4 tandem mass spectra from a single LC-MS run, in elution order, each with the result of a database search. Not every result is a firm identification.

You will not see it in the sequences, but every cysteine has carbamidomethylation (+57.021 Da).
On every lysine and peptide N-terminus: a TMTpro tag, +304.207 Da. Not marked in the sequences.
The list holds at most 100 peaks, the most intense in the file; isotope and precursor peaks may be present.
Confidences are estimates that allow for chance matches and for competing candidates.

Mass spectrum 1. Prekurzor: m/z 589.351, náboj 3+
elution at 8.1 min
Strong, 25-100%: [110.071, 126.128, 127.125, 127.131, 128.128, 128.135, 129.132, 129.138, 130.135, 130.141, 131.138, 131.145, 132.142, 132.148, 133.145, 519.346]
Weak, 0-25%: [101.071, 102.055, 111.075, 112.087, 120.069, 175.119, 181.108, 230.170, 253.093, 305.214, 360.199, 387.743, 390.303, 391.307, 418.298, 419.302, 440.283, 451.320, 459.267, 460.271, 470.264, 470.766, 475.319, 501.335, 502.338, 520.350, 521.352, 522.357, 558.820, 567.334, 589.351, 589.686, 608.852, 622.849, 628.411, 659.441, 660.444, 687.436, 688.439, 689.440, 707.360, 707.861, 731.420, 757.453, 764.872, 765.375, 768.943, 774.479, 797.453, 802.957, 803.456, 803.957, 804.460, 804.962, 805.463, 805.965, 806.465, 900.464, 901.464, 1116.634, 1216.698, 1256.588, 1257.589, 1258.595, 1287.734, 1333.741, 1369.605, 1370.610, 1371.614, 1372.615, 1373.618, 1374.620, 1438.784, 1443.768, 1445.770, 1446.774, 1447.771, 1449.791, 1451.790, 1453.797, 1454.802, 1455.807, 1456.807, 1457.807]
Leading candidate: ARLEVENQAK
Estimated confidence: fairly confident
Alternative assignments: none in contention
Intensity explained: 65%
Taxon: Mus musculus
Observed mass: 1765.031 Da
Residues whose order the peaks leave open: A1-E4, V5-N7
Fragment annotation: Q immonium 101.071; E immonium 102.055; R-NH3 immonium 112.087; reporter 126.128; reporter 127.125; reporter 127.131; reporter 128.128; reporter 128.135; reporter 129.132; reporter 129.138; reporter 130.135; reporter 130.141; reporter 131.138; reporter 131.145; reporter 132.142; reporter 132.148; reporter 133.145; intact tag 305.214; b4^2+ 387.743; y1 451.320; y2 522.357; b7^2+ 558.820; p^3+ 589.351; p^3+ iso1 589.686; y8-H2O^2+ 608.852; b8^2+ 622.849; b3-NH3 628.411; b4-NH3 757.453; b4 774.479; b7 1116.634

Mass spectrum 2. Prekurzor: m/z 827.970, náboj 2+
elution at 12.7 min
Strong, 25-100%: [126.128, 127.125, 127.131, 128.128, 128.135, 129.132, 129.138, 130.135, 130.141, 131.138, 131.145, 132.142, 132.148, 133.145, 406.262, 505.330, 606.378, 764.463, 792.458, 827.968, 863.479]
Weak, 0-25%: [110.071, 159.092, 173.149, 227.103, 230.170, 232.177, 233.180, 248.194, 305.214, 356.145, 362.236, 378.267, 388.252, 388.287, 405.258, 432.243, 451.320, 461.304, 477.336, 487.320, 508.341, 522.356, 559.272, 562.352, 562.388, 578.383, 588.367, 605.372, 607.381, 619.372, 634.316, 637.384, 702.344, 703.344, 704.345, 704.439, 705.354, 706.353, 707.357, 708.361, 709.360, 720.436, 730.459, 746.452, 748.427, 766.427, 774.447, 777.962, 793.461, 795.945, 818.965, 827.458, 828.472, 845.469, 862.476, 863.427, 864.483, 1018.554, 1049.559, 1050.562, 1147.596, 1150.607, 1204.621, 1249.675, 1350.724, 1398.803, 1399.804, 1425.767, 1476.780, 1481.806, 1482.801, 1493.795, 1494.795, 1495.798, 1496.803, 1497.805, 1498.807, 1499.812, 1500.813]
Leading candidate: TVTWPEEGK
Estimated confidence: confident
Alternative assignments: none in contention
Intensity explained: 87%
Taxon: Mus musculus
Observed mass: 1653.925 Da
Residues whose order the peaks leave open: none
Fragment annotation: reporter 126.128; reporter 127.125; reporter 127.131; reporter 128.128; reporter 128.135; reporter 129.132; reporter 129.138; reporter 130.135; reporter 130.141; reporter 131.138; reporter 131.145; reporter 132.142; reporter 132.148; reporter 133.145; W immonium 159.092; PE internal 227.103; intact tag 305.214; PEE internal 356.145; a1 378.267; b1 406.262; y5^2+ 432.243; y1 451.320; a2 477.336; b2-H2O 487.320; b2 505.330; y2 508.341; a3 578.383; b3-H2O 588.367; b3 606.378; b3 iso1 607.381; y3-H2O 619.372; y3 637.384; a4 764.463; y4 766.427; b4-H2O 774.447; b4 792.458; b4 iso1 793.461; p-H2O^2+ 818.965; p^2+ 827.968; p^2+ iso1 828.472; y5-H2O 845.469; y5 863.479; y5 iso1 864.483; b6 1018.554; y6 1049.559; y6 iso1 1050.562; b7 1147.596; y7 1150.607; b8 1204.621; y8 1249.675

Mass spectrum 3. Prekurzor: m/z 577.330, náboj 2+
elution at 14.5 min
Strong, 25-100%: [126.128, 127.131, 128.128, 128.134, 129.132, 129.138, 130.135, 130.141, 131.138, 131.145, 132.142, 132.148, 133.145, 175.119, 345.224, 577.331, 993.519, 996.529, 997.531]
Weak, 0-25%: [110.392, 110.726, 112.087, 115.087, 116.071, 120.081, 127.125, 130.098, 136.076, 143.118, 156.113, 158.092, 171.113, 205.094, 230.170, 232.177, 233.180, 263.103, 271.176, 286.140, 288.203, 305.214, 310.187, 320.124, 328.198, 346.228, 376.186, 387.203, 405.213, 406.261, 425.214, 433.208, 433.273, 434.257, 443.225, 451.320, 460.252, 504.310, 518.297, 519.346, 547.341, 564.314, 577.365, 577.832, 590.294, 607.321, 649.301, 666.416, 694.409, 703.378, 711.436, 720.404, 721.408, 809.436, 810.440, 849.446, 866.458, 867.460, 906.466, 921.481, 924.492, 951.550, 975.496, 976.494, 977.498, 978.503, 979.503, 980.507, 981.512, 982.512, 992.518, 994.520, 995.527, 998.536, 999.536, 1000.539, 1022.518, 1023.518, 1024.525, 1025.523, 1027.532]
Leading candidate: ELFDGLR
Estimated confidence: confident
Alternative assignments: none in contention
Intensity explained: 77%
Taxon: Mus musculus
Observed mass: 1152.645 Da
Residues whose order the peaks leave open: none
Fragment annotation: R-NH3 immonium 112.087; F immonium 120.081; reporter 126.128; reporter 127.125; reporter 127.131; reporter 128.128; reporter 128.134; reporter 129.132; reporter 129.138; reporter 130.135; reporter 130.141; reporter 131.138; reporter 131.145; reporter 132.142; reporter 132.148; reporter 133.145; GL-CO internal 143.118; y1-NH3 158.092; GL internal 171.113; y1 175.119; FD internal 263.103; y2-NH3 271.176; DGL internal 286.140; y2 288.203; intact tag 305.214; FDG internal 320.124; y3-NH3 328.198; y3 345.224; y3 iso1 346.228; LFD internal 376.186; a1 406.261; LFDG internal 433.208; b1 434.257; y4-NH3 443.225; y4 460.252; a2 519.346; b2 547.341; p^2+ 577.331; p^2+ iso1 577.832; y5-NH3 590.294; y5 607.321; a3 666.416; b3 694.409; y6-NH3 703.378; y6 720.404; y6 iso1 721.408; b4 809.436; b4 iso1 810.440; b5 866.458; b5 iso1 867.460

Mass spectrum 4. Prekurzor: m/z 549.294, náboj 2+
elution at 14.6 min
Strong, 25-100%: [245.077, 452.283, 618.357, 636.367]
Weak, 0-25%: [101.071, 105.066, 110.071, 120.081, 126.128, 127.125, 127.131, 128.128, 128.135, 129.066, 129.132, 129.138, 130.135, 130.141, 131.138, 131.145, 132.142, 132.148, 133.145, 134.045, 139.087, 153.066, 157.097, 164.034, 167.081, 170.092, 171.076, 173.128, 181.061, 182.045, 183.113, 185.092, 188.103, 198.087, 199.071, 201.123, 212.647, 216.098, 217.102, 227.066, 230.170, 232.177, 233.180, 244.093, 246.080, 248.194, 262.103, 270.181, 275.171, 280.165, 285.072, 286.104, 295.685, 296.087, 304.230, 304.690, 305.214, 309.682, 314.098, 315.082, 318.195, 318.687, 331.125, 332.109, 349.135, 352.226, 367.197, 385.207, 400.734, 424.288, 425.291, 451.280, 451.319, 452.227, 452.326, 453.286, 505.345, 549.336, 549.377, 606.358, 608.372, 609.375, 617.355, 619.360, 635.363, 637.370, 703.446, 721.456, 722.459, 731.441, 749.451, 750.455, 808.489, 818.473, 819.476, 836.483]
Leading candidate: FPSISQD
Estimated confidence: tentative
Alternative assignments: FPSLSQD - tentative
Observed mass: 1096.573 Da
Fragment annotation, taking the likeliest candidate: Q immonium 101.071; F immonium 120.081; reporter 126.128; reporter 127.125; reporter 127.131; reporter 128.128; reporter 128.135; reporter 129.132; reporter 129.138; reporter 130.135; reporter 130.141; reporter 131.138; reporter 131.145; reporter 132.142; reporter 132.148; reporter 133.145; PS-CO internal 157.097; PS-H2O internal 167.081; SI-CO internal 173.128; SI-H2O internal 183.113; PS internal 185.092; SQ-CO internal 188.103; SQ-H2O internal 198.087; SI internal 201.123; SQ internal 216.098; SQ internal iso1 217.102; y2-H2O 244.093; y2-NH3 245.077; y2-NH3 iso1 246.080; y2 262.103; intact tag 305.214; y3-H2O 331.125; y3-NH3 332.109; y3 349.135; PSIS internal 385.207; a1 424.288; a1 iso1 425.291; b1 452.283; b1 iso1 453.286; a3 608.372; a3 iso1 609.375; b3-H2O 618.357; b3-H2O iso1 619.360; b3 636.367; b3 iso1 637.370; a4 721.456; a4 iso1 722.459; b4-H2O 731.441; b4 749.451; b4 iso1 750.455; a5 808.489; b5-H2O 818.473; b5-H2O iso1 819.476; b5 836.483

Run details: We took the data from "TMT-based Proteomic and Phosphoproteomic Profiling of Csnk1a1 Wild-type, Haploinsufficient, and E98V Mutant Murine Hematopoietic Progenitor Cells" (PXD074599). Species sampled: Mus musculus. Recorded for this sample: material: hematopoietic progenitor cells; extract: total proteome; mixed genotypes: Csnk1a1 wild type, heterozygous floxed, haploinsufficient, E98V mutant; fraction: 28. Proteolysis was carried out with trypsin. MS2 spectra: HCD, acquired on Orbitrap Exploris 480.